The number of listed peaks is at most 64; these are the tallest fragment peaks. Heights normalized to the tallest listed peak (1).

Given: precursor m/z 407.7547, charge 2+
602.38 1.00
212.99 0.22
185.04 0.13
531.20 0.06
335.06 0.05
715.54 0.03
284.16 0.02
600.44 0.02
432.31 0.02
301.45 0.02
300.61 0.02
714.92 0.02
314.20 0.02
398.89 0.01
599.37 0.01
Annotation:
- y5, 531.20
- y6 +A, 602.38
- y7 +L, 715.54
- b2 +VL, 212.99
- b3 +A, 284.16
- a2, 185.04
Candidate peptides:
* VLAVDAVK | 98%
Mods: none
Elemental formula: C37H67N9O11
Monoisotopic mass: 813.4960 Da
Mass error: -1.4 ppm
Matched intensity: 89%
Backbone bonds with an ion: 3 of 7
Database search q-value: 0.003
Stretches of unproven order: V4-K8

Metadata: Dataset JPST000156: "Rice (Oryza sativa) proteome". The sample was obtained from Oryza sativa. Sample details: material: undifferentiated cultured cells; extract: tryptic digest; fraction: SCX fraction 2. Proteolytic enzyme: trypsin. MS/MS acquired on LTQ Orbitrap. MS2 resolution: low (0.5 m/z tolerance).